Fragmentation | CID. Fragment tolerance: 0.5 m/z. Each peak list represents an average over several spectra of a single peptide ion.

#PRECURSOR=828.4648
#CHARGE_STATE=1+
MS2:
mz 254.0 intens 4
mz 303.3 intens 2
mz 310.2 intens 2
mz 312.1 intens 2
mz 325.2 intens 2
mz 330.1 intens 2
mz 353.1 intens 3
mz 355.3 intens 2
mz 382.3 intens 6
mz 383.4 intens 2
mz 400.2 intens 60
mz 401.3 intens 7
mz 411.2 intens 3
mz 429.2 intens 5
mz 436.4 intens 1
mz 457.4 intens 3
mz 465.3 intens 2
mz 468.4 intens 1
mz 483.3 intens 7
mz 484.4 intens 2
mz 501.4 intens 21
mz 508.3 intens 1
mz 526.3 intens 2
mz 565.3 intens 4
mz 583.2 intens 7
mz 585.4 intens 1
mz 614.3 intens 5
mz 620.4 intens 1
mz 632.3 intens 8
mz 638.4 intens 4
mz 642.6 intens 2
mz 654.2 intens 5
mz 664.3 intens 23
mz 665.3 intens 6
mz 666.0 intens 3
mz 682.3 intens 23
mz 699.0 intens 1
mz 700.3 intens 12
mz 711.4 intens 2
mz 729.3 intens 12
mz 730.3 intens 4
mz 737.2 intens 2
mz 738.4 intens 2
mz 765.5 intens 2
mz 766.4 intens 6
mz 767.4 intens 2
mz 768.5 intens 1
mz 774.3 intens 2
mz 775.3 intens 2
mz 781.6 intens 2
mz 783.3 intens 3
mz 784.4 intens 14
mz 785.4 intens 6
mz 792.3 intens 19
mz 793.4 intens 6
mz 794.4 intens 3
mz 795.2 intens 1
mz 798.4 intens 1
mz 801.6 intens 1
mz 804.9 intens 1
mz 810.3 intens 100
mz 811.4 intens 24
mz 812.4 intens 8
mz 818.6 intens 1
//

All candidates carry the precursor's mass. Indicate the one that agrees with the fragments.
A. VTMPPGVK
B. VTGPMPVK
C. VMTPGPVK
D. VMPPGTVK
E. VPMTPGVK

Selected: E, VPMTPGVK.

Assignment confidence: almost certain, 99%
Peak identities: 400.2 = y4; 501.4 = y5 +T; 632.3 = y6 +M; 729.3 = y7 +P; 682.3 = b7; 411.2 = b4-H2O; 664.3 = b7-H2O; 810.3 = prec-H2O; 401.3 = y4 isotope; 665.3 = b7-H2O isotope; 730.3 = y7 isotope